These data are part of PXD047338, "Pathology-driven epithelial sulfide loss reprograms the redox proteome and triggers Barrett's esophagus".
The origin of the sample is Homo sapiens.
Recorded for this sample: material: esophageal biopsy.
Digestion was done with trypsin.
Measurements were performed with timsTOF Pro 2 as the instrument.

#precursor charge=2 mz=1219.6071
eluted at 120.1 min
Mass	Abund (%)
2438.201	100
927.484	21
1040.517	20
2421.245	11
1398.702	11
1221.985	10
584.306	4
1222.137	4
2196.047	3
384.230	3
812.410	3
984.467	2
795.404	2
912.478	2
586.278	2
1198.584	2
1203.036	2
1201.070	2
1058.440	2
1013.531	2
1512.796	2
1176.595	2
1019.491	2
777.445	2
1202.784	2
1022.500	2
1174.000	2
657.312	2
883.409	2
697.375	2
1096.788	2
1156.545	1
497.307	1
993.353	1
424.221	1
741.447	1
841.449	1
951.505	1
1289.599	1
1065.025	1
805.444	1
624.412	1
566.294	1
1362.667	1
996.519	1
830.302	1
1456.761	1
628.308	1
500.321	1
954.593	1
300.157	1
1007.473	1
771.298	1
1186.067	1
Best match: LQAAEAIDDIPFGITSNSDVFSK
Certainty: high
Modified residues: none | Precursor mass error: -0.7 ppm | Matched intensity: 61% | Backbone bonds with an ion: 7 of 22
Fragment annotation: 300.16 [int. AID], 384.23 [b4], 566.29 [b6-H2O], 584.31 [b6], 697.38 [b7], 795.40 [b8-NH3], 812.41 [b8], 883.41 [y8], 984.47 [y9], 1019.49 [y19-NH3^2], 1022.50 [b10-H2O], 1040.52 [b10], 1398.70 [y13], 2438.20 [parent]